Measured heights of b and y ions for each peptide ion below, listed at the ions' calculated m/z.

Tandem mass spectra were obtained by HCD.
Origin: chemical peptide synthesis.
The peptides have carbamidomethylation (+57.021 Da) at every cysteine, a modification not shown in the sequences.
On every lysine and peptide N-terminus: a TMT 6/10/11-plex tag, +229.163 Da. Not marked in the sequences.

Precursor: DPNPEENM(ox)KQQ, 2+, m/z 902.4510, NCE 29
<peaks>
- [345.197,100] = b1
- [556.293,21] = b3
- [624.808,7] = y8++
- [632.393,4] = y3
- [730.356,11] = y10++
- [765.387,4] = b9++
- [782.388,4] = b5
- [829.416,14] = b10++
- [911.431,7] = b6
- [1248.609,7] = y8
- [1459.705,11] = y10
</peaks>

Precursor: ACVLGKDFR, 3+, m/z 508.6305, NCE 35
<peaks>
- [175.119,21] = y1
- [301.207,6] = b1
- [322.187,73] = y2
- [426.250,3] = y5++
- [437.214,2] = y3
- [461.238,16] = b2
- [482.793,4] = y6++
- [532.327,8] = y7++
- [544.339,7] = b6++
- [560.306,18] = b3
- [601.852,100] = b7++
- [612.342,10] = y8++
- [673.390,5] = b4
- [675.386,17] = b8++
- [730.412,2] = b5
- [851.494,4] = y5
- [964.578,2] = y6
</peaks>

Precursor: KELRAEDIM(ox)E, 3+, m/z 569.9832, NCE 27
<peaks>
- [148.060,34] = y1
- [294.218,5] = b1++
- [295.096,39] = y2
- [358.739,21] = b2++
- [408.180,8] = y3
- [493.332,5] = b4++
- [593.371,11] = b6++
- [650.885,100] = b7++
- [707.427,74] = b8++
- [780.945,39] = b9++
</peaks>

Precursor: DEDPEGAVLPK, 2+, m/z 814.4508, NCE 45
<peaks>
- [345.197,41] = b1
- [376.276,25] = y1
- [473.328,63] = y2
- [474.240,24] = b2
- [586.413,7] = y3
- [589.267,100] = b3
- [685.481,1] = y4
- [686.319,3] = b4
- [815.362,7] = b5
- [872.383,16] = b6
- [943.421,14] = b7
- [1039.635,1] = y8
- [1042.489,3] = b8
</peaks>

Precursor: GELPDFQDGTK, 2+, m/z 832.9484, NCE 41
<peaks>
- [287.192,14] = b1
- [376.276,20] = y1
- [416.234,100] = b2
- [477.323,7] = y2
- [529.318,38] = b3
- [534.345,55] = y3
- [626.371,2] = b4
- [649.372,13] = y4
- [741.398,33] = b5
- [777.430,5] = y5
- [888.466,4] = b6
- [924.499,14] = y6
- [1016.525,3] = b7
- [1039.526,3] = y7
- [1131.552,9] = b8
- [1136.578,16] = y8
- [1188.573,1] = b9
- [1249.663,2] = y9
</peaks>

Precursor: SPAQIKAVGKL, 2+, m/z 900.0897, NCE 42
<peaks>
- [317.202,100] = b1
- [414.255,4] = b2
- [485.292,36] = b3
- [489.360,19] = y2
- [537.376,6] = y6++
- [542.350,15] = b6++
- [546.381,63] = y3
- [577.869,11] = b7++
- [593.918,6] = y7++
- [613.351,85] = b4
- [627.403,5] = b8++
- [645.450,28] = y4
- [657.947,8] = y8++
- [716.487,39] = y5
- [726.435,37] = b5
- [741.992,35] = y10++
- [834.542,8] = b10++
- [1073.745,34] = y6
- [1083.693,37] = b6
- [1154.730,23] = b7
- [1186.829,10] = y7
- [1253.798,17] = b8
- [1310.820,5] = b9
- [1482.977,15] = y10
</peaks>